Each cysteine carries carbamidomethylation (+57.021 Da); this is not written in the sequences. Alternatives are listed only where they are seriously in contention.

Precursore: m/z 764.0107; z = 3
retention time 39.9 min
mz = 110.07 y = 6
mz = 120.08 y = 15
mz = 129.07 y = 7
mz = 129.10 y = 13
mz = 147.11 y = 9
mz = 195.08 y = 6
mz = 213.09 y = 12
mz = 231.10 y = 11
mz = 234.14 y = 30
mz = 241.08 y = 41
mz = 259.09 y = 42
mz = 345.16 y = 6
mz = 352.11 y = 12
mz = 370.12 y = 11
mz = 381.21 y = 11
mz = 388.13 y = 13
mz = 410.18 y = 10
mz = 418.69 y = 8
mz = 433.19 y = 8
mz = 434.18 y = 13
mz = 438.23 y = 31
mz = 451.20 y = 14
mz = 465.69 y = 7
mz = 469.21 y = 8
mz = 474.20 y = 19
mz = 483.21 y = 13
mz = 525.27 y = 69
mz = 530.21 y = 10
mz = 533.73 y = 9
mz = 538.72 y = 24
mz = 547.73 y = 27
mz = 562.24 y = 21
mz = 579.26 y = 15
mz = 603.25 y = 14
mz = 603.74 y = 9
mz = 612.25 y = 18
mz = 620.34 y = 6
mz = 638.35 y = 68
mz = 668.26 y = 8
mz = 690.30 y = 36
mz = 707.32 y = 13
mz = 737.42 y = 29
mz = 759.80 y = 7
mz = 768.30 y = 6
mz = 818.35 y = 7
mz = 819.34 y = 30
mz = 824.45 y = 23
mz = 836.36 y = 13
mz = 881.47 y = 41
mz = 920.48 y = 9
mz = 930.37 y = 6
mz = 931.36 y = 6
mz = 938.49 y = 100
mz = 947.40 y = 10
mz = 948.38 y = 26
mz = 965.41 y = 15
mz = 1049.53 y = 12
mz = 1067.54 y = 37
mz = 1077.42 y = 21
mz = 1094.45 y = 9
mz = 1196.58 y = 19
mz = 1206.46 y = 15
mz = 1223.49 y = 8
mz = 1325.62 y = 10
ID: QGQHQQEEEEEGGSVLSGFSK
Posterior probability: 0.99
Modifications: none; Molecular formula: C94H144N28O39; Calculated mass: 2289.0145 Da; Error: -1.9 ppm; Intensity explained: 92%; Bonds covered: 17 of 20; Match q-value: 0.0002; Protein match: Glycinin G4 (GY4, P02858); Protein positions: 215-235; Protein's organism: Glycine max; Neutral mass: 2289.010 Da; Order not fixed by the main ion series: Q1-H4
Fragment assignments:
imm(H): 110.07
imm(F): 120.08
y(1)-H2O: 129.10
y(1): 147.11
int. EE-CO: 231.10
y(2): 234.14
int. EE-H2O: 241.08
int. EE: 259.09
b(6)-H2O(2+): 345.16
int. EEE-H2O: 370.12
y(3): 381.21
int. EEE: 388.13
b(7)-NH3(2+): 410.18
b(7)(2+): 418.69
b(4)-H2O: 433.19
b(4)-NH3: 434.18
y(4): 438.23
b(4): 451.20
b(8)-H2O(2+): 474.20
b(8)(2+): 483.21
y(5): 525.27
b(9)-H2O(2+): 538.72
b(9)(2+): 547.73
b(5)-NH3: 562.24
b(5): 579.26
b(10)-H2O(2+): 603.25
b(10)-NH3(2+): 603.74
b(10)(2+): 612.25
y(6)-H2O: 620.34
y(6): 638.35
b(6)-NH3: 690.30
b(6): 707.32
y(7): 737.42
b(14)-H2O(2+): 768.30
b(7)-H2O: 818.35
b(7)-NH3: 819.34
y(8): 824.45
b(7): 836.36
y(9): 881.47
y(10)-H2O: 920.48
y(10): 938.49
b(8)-H2O: 947.40
b(8)-NH3: 948.38
b(8): 965.41
y(11)-H2O: 1049.53
y(11): 1067.54
b(9)-NH3: 1077.42
b(9): 1094.45
y(12): 1196.58
b(10)-NH3: 1206.46
b(10): 1223.49
y(13): 1325.62

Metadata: Sample details: organism: Glycine max; material: soybean protein isolate; extract: alkaline extraction, acid precipitation, soluble at pH 7.2, ultrafiltration 3 kDa. Proteins were proteolysed with trypsin. How were the spectra acquired? On Orbitrap Exploris 480, using HCD.